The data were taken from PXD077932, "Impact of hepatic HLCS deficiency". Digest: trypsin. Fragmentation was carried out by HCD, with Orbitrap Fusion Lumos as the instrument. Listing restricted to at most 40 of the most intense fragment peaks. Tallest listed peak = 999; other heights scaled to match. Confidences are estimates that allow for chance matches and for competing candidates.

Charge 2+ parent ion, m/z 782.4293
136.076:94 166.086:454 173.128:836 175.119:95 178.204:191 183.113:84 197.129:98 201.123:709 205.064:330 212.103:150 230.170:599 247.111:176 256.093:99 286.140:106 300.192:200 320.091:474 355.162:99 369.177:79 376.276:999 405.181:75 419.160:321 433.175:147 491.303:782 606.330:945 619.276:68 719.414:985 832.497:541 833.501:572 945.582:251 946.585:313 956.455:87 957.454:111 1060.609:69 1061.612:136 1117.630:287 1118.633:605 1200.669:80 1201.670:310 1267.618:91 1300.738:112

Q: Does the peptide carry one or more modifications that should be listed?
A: Yes. On the peptide: oxidation on M4 and a TMT 6/10/11-plex tag on K12.

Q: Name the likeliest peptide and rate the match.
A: TVVM[+15.9949]GDLLIDDK[+229.1629] (0.99)

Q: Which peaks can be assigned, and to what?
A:
173.128 a(2)
183.113 b(2)-H2O
201.123 b(2)
205.064 internal M[+15.9949]G
230.170 cleaved tag
247.111 internal VM[+15.9949]
286.140 internal GDL
300.192 b(3)
320.091 internal M[+15.9949]GD
376.276 y(1)
419.160 internal VM[+15.9949]GD
433.175 internal M[+15.9949]GDL
491.303 y(2)
606.330 y(3)
619.276 b(6)
719.414 y(4)
832.497 y(5)
833.501 y(5) iso1
945.582 y(6)
1060.609 y(7)
1117.630 y(8)
1200.669 y(9)-CH4SO

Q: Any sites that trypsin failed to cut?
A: Count: 0.

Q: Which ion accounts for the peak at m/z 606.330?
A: The ion y(3) gives the peak at m/z 606.330; it corresponds to the last 3 residues (DDK), charge 1+.